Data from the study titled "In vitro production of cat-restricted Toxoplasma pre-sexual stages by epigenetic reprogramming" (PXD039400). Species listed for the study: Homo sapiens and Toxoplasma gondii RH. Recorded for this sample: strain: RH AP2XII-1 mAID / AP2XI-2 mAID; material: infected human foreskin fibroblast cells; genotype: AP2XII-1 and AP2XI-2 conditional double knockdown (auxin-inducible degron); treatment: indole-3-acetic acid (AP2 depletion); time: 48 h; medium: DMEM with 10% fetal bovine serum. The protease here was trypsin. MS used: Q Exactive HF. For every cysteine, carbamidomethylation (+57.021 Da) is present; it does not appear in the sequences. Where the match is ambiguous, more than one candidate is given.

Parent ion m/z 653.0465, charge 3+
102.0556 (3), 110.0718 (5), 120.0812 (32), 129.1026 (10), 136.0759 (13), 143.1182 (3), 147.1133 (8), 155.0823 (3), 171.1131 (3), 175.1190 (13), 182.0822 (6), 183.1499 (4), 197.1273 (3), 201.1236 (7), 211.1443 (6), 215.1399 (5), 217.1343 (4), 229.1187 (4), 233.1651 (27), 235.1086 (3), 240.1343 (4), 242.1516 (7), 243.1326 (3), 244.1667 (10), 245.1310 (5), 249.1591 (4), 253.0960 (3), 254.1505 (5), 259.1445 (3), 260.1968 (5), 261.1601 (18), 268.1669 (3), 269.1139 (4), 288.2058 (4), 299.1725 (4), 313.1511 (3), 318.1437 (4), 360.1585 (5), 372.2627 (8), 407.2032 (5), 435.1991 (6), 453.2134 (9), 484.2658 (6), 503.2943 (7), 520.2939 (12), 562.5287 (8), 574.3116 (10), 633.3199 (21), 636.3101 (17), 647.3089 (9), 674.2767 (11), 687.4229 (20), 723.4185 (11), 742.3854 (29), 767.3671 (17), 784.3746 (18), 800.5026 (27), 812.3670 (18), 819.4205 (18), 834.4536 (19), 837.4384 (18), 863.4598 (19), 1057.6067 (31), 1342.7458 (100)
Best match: FLILQGEVEQIALMKPK
Confidence: confident
Elemental formula: C91H153N21O24S | Calculated monoisotopic mass: 1956.1118 Da | Precursor mass error: +3.0 ppm | Backbone bonds with an ion: 9 of 16 | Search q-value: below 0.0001 | Observed mass: 1956.118 Da | Residues the ladder does not order: F1-L2, I3-Q5, G6-V8, E9-Q10, A12-L13
Fragment assignments:
102.0556 3 immonium E
110.0718 5 n/a
120.0812 32 immonium F
129.1026 10 y1-H2O
136.0759 13 n/a
143.1182 3 n/a
147.1133 8 y1
155.0823 3 n/a
171.1131 3 n/a
175.1190 13 n/a
182.0822 6 n/a
183.1499 4 n/a
197.1273 3 n/a
201.1236 7 int. EV-CO
211.1443 6 n/a
215.1399 5 n/a
217.1343 4 n/a
229.1187 4 int. EV
233.1651 27 a2
235.1086 3 n/a
240.1343 4 n/a
242.1516 7 int. LQ
243.1326 3 n/a
244.1667 10 y2
245.1310 5 int. LM
249.1591 4 n/a
253.0960 3 n/a
254.1505 5 n/a
259.1445 3 n/a
260.1968 5 n/a
261.1601 18 b2
268.1669 3 n/a
269.1139 4 n/a
288.2058 4 n/a
299.1725 4 int. LQG
313.1511 3 n/a
318.1437 4 n/a
360.1585 5 n/a
372.2627 8 y3
407.2032 5 n/a
435.1991 6 n/a
453.2134 9 n/a
484.2658 6 n/a
503.2943 7 y4
520.2939 12 y9-H2O++
562.5287 8 n/a
574.3116 10 n/a
633.3199 21 n/a
636.3101 17 n/a
647.3089 9 n/a
674.2767 11 n/a
687.4229 20 y6
723.4185 11 n/a
742.3854 29 n/a
767.3671 17 n/a
784.3746 18 n/a
800.5026 27 y7
812.3670 18 n/a
819.4205 18 n/a
834.4536 19 n/a
837.4384 18 n/a
863.4598 19 n/a
1057.6067 31 y9
1342.7458 100 y12